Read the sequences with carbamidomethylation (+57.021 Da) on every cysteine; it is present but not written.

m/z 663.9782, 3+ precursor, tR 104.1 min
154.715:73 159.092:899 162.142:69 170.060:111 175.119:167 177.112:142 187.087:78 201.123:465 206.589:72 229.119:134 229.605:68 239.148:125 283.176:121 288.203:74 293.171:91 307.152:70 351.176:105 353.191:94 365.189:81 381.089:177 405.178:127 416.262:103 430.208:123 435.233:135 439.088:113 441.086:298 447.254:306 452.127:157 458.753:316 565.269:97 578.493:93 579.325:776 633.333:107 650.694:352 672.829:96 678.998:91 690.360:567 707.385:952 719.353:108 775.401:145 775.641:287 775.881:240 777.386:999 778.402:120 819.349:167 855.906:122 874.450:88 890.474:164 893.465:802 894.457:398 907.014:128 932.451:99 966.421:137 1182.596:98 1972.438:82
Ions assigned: y1 +R 175.119; y2 +L 288.203; y3 +Q 416.262; y4 +Y 579.325; y5 +Q 707.385; y6 +W 893.465; b2 +VE 229.119; b7 819.349; b8 +F 966.421; y5-NH3 690.360; a2 201.123; int FEQ 405.178; imm W 159.092
Best hit: VEFEQADFMWQYQLR, confident
Protein match: Transcription initiation factor TFIID subunit 2 (TAF2, Q6P1X5)
Residues: 640-654
Residues the ladder does not order: V1-E2, F3-D7

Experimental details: The sample under study is from Homo sapiens. Sample details: strain: U2OS; extract: His10-SUMO-2 conjugate purification (denaturing). The enzyme used for digestion was trypsin. MS2 fragmentation method: HCD.